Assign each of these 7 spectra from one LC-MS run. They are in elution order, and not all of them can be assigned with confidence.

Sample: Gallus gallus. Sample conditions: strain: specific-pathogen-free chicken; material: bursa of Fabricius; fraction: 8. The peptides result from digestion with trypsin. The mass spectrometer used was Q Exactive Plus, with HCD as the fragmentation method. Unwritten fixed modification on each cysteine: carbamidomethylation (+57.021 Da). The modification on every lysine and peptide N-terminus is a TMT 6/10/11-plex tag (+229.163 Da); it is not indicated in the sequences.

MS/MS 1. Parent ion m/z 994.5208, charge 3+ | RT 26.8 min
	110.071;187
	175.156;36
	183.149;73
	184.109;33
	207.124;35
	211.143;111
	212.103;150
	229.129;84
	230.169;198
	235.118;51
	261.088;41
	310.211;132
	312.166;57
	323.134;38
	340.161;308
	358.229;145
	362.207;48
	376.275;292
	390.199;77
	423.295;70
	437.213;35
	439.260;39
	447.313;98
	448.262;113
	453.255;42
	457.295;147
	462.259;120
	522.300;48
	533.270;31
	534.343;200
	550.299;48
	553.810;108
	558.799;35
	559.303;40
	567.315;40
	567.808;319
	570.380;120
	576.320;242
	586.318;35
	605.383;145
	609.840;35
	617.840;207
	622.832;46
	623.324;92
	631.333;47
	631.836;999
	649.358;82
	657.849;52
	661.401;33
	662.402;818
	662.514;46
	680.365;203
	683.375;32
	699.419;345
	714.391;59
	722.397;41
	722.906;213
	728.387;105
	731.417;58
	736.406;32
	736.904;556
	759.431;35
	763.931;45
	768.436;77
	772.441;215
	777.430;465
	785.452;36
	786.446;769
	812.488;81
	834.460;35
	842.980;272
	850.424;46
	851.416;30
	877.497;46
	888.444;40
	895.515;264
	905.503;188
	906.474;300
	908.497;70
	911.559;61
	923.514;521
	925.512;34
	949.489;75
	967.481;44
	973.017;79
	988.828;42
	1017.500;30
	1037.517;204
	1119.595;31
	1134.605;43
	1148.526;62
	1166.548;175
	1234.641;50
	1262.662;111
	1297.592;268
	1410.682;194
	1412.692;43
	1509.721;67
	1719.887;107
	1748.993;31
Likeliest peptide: QVIESHPNQPLVIMEMEN[+0.9840]GASAK - firm
Monoisotopic mass: 2980.5404 Da
Peaks accounted for: y1 at 376.275, y2 at 447.313, y3 at 534.343, y4 at 605.383, y5 at 662.402, y6 at 777.430, y7 at 906.474, y8 at 1037.517, y9 at 1166.548, y10 at 1297.592, y11 at 1410.682, y14 at 1719.887, b1 at 358.229, b2 at 457.295, b3 at 570.380, b4 at 699.419, b5 at 786.446, b6 at 923.514, b6^2+ at 462.259, b8 at 1134.605, b8^2+ at 567.808, b9 at 1262.662, b9^2+ at 631.836, b10^2+ at 680.365, b11^2+ at 736.904, b13^2+ at 842.980, b14^2+ at 908.497, b15^2+ at 973.017, y9-H2O at 1148.526, b5-H2O at 768.436, b6-H2O at 905.503, b6-H2O^2+ at 453.255, b8-H2O^2+ at 558.799, b8-NH3^2+ at 559.303, b9-H2O^2+ at 622.832, b9-NH3^2+ at 623.324, b11-NH3^2+ at 728.387, b13-NH3^2+ at 834.460, a6 at 895.515, precursor-NH3^3+ at 988.828, internal PL-CO at 183.149, internal PN-CO at 184.109, internal HP-CO at 207.124, internal PL at 211.143, internal PN at 212.103, internal HP at 235.118, internal ME at 261.088, internal PLV at 310.211, internal PNQ at 340.161, internal PLVI at 423.295, internal PNQP at 437.213, internal PNQPL at 550.299, internal PLVIME at 683.375, Imm-H at 110.071, whole tag at 230.169

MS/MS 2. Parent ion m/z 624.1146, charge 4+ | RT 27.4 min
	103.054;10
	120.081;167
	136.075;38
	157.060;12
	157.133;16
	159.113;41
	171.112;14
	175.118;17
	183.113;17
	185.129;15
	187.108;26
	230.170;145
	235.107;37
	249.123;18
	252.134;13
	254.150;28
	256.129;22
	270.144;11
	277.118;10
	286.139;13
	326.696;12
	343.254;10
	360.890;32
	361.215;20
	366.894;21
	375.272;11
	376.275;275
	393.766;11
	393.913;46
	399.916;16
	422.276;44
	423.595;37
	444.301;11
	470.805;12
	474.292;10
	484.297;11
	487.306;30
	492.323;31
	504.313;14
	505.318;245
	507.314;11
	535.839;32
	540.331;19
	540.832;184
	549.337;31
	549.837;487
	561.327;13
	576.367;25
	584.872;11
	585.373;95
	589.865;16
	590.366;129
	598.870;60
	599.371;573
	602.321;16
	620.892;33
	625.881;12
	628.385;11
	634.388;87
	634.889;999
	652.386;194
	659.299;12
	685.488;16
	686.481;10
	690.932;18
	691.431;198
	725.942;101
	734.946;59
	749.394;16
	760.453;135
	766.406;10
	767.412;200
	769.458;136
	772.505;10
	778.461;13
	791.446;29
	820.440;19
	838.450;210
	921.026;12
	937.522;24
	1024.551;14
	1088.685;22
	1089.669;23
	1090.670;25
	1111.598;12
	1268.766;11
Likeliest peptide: KQAGPASVALSSVADFEK as its M+1 isotope - firm
Monoisotopic mass: 2491.4255 Da; From protein: Protein disulfide-isomerase A3 (PDIA3, Q8JG64); Protein's organism: Gallus gallus
Peaks accounted for: y1 at 376.275, y2 at 505.318, y3 at 652.386, y3^2+ at 326.696, y4 at 767.412, y5 at 838.450, y6 at 937.522, y7 at 1024.551, b3^2+ at 393.766, b4^2+ at 422.276, b5^2+ at 470.805, b7^2+ at 549.837, b8^2+ at 599.371, b9 at 1268.766, b9^2+ at 634.889, b10^2+ at 691.431, b11^2+ at 734.946, b12^2+ at 778.461, b15^2+ at 921.026, y2-H2O at 487.306, y5-H2O at 820.440, b7-H2O^2+ at 540.832, b8-H2O^2+ at 590.366, b9-H2O^2+ at 625.881, b11-H2O^2+ at 725.942, b12-H2O^2+ at 769.458, internal AL-CO at 157.133, internal SV-CO at 159.113, internal VA at 171.112, internal AL at 185.129, internal SV at 187.108, internal FE-CO at 249.123, internal PAS at 256.129, internal FE at 277.118, internal VAD at 286.139, Imm-F at 120.081, whole tag at 230.170

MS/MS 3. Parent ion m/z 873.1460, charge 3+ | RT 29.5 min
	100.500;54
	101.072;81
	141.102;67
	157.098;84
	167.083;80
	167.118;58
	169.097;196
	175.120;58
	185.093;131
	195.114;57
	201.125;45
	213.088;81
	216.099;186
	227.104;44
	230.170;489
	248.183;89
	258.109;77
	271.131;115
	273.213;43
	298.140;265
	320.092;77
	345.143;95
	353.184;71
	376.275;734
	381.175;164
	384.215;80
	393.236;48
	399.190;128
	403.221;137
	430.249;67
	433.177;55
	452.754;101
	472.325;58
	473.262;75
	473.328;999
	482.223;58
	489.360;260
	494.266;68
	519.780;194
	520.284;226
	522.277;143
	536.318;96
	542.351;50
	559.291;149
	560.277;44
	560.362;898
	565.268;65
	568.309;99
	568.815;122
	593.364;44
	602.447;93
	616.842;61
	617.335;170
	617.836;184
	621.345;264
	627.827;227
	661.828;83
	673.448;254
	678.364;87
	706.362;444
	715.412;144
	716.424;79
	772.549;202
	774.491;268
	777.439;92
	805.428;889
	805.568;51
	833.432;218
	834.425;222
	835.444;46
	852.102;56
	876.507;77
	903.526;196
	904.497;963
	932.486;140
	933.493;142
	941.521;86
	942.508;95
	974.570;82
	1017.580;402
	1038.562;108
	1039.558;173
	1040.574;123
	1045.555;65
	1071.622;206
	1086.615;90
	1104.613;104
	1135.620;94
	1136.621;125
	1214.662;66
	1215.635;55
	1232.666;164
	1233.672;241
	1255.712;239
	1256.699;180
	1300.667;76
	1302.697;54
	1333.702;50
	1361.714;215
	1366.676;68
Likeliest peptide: AEEFVVLSQEPSPAETISPK as its M+1 isotope - firm
Monoisotopic mass: 2615.4100 Da; From protein: E1A binding protein p400 (EP400, A0A8V0ZHD2); Protein's organism: Gallus gallus
Peaks accounted for: y1 at 376.275, y2 at 473.328, y3 at 560.362, y4 at 673.448, y5 at 774.491, y6 at 903.526, y7 at 974.570, y8 at 1071.622, y8^2+ at 536.318, y10 at 1255.712, b2 at 430.249, b3 at 559.291, b4 at 706.362, b5 at 805.428, b6 at 904.497, b7 at 1017.580, b8 at 1104.613, b9 at 1232.666, b10 at 1361.714, y3-H2O at 542.351, b9-H2O at 1214.662, b9-NH3 at 1215.635, a1 at 273.213, a4 at 678.364, a6 at 876.507, internal PA-CO at 141.102, internal PS-CO at 157.098, internal PS-H2O at 167.083, internal PA at 169.097, internal PS at 185.093, internal LS at 201.125, internal SQ at 216.099, internal EP at 227.104, internal QE at 258.109, internal PAE at 298.140, internal SQE at 345.143, internal PSPA at 353.184, internal PAET at 399.190, internal PSPAE at 482.223, Imm-Q at 101.072, whole tag at 230.170, b9 isotope at 1233.672

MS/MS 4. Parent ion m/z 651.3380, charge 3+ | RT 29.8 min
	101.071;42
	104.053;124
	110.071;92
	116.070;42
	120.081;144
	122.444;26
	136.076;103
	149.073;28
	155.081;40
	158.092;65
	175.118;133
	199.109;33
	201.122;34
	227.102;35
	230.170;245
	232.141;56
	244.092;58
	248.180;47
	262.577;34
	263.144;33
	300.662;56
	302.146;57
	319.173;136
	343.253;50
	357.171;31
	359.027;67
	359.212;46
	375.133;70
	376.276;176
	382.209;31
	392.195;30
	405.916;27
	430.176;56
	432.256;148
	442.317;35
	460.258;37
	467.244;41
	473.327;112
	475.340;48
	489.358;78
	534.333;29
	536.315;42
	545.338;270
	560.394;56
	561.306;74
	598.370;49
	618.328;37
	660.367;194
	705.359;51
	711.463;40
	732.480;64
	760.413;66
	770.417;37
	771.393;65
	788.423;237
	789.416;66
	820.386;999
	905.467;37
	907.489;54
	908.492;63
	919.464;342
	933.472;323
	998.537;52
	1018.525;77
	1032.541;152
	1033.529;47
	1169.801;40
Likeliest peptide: ETTGSDLVMQDLLSGR as its M+1 isotope - firm
Monoisotopic mass: 1949.9931 Da
Peaks accounted for: y1 at 175.118, y2 at 232.141, y3 at 319.173, y4 at 432.256, y5 at 545.338, y6 at 660.367, y7 at 788.423, y8 at 919.464, y9 at 1018.525, b1 at 359.212, b2 at 460.258, b3 at 561.306, b4 at 618.328, b5 at 705.359, b6 at 820.386, b7 at 933.472, b8 at 1032.541, y1-NH3 at 158.092, y3-NH3 at 302.146, y7-H2O at 770.417, y7-NH3 at 771.393, internal LS at 201.122, internal QD at 244.092, internal MQD at 375.133, Imm-Q at 101.071, Imm-M at 104.053, whole tag at 230.170

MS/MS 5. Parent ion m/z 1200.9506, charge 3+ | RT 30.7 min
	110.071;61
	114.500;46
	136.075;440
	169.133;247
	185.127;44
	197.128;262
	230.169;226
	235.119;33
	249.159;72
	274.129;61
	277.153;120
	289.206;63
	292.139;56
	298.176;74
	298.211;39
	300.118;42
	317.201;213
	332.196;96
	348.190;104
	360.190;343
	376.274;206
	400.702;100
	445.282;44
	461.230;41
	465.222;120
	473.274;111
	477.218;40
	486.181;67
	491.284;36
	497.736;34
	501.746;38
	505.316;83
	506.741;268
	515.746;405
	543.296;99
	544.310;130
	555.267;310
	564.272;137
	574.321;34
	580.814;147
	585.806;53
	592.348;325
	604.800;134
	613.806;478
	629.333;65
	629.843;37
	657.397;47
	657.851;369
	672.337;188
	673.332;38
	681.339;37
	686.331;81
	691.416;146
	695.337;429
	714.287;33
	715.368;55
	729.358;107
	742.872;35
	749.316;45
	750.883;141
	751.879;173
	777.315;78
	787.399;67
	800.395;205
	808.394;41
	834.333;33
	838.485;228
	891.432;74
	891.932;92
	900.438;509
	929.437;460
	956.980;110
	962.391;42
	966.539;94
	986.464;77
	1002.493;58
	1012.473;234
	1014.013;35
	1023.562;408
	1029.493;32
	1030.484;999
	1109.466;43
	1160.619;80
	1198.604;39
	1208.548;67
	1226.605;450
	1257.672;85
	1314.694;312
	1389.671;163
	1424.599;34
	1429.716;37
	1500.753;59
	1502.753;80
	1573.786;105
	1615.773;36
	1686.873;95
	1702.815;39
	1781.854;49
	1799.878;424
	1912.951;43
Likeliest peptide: SPEEGAETPVYLALLPSDADGPHGQFVSEK as its M+2 isotope - firm
Monoisotopic mass: 3597.8245 Da
Peaks accounted for: y1 at 376.274, y2 at 505.316, y3 at 592.348, y4 at 691.416, y5 at 838.485, y6 at 966.539, y7 at 1023.562, y8 at 1160.619, y8^2+ at 580.814, y9 at 1257.672, y10 at 1314.694, y10^2+ at 657.851, y11 at 1429.716, y11^2+ at 715.368, y12 at 1500.753, y12^2+ at 750.883, y13 at 1615.773, y13^2+ at 808.394, y14 at 1702.815, y15 at 1799.878, y15^2+ at 900.438, y16 at 1912.951, y16^2+ at 956.980, b1 at 317.201, b3 at 543.296, b4 at 672.337, b5 at 729.358, b6 at 800.395, b7 at 929.437, b8 at 1030.484, b10 at 1226.605, b11 at 1389.671, b12 at 1502.753, b13 at 1573.786, b14 at 1686.873, y15-H2O at 1781.854, y15-H2O^2+ at 891.432, y15-NH3^2+ at 891.932, b8-H2O at 1012.473, a1 at 289.206, a8 at 1002.493, a10 at 1198.604, internal PV-CO at 169.133, internal LA at 185.127, internal PV at 197.128, internal PH at 235.119, internal YL-CO at 249.159, internal YL at 277.153, internal GPH at 292.139, internal TPV at 298.176, internal LAL at 298.211, internal PSD at 300.118, internal YLA at 348.190, internal PVY at 360.190, internal PVYL at 473.274, internal PSDAD at 486.181, internal PVYLA at 544.310, internal PVYLAL at 657.397, Imm-H at 110.071, Imm-Y at 136.075, whole tag at 230.169

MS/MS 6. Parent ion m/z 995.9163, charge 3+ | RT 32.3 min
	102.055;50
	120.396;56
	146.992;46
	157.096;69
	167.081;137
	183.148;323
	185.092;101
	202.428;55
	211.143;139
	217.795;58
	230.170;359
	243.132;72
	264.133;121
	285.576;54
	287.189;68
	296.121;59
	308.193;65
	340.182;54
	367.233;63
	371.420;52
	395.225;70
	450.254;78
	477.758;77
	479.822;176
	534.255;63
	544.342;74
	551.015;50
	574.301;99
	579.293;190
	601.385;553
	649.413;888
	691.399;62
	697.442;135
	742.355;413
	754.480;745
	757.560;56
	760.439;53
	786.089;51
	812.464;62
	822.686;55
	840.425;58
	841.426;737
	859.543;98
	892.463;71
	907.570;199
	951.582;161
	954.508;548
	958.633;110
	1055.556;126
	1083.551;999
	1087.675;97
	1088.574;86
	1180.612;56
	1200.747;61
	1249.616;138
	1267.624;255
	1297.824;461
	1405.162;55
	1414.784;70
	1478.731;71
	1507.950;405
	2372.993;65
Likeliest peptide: GYEYVLEPSPIPLPLEKPQK as its M+1 isotope - firm
Monoisotopic mass: 2983.7243 Da
Peaks accounted for: y3 at 601.385, y4 at 958.633, y4^2+ at 479.822, y5 at 1087.675, y5^2+ at 544.342, y6 at 1200.747, y7 at 1297.824, y7^2+ at 649.413, y9 at 1507.950, y9^2+ at 754.480, y11^2+ at 859.543, y13^2+ at 951.582, b1 at 287.189, b2 at 450.254, b3 at 579.293, b4 at 742.355, b5 at 841.426, b6 at 954.508, b7 at 1083.551, b8 at 1180.612, b9 at 1267.624, y8-NH3^2+ at 697.442, b9-H2O at 1249.616, a7 at 1055.556, internal PS-CO at 157.096, internal PS-H2O at 167.081, internal PI-CO at 183.148, internal PS at 185.092, internal PI at 211.143, internal LE at 243.132, internal PIP at 308.193, internal LEP at 340.182, internal PSPI at 395.225, internal PLPLEK at 907.570, Imm-E at 102.055, whole tag at 230.170

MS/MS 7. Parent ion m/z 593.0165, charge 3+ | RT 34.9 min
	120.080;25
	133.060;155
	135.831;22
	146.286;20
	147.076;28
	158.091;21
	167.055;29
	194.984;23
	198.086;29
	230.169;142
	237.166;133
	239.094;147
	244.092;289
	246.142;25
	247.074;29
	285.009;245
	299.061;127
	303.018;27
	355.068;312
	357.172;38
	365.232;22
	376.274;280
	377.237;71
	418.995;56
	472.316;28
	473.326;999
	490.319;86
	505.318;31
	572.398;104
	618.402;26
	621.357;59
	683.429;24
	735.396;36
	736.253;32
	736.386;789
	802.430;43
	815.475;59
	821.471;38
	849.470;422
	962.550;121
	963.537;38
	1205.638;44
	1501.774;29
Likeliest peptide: FLMDLIN[+0.9840]QVPK - fair; else FLMDLINQ[+0.9840]VPK - speculative
From protein: Eukaryotic translation initiation factor 3 subunit F (EIF3F, A0A8V0ZBR5); Protein's organism: Gallus gallus
Peaks accounted for, assuming the first: y1 at 376.274, y2 at 473.326, y2^2+ at 237.166, y3 at 572.398, y5 at 815.475, b1 at 377.237, b2 at 490.319, b3 at 621.357, b4 at 736.386, b5 at 849.470, b6 at 962.550, b8 at 1205.638, y4-NH3 at 683.429, a5 at 821.471, internal N[+0.9840]Q at 244.092, internal MD at 247.074, internal IN[+0.9840]Q at 357.172, Imm-F at 120.080, whole tag at 230.169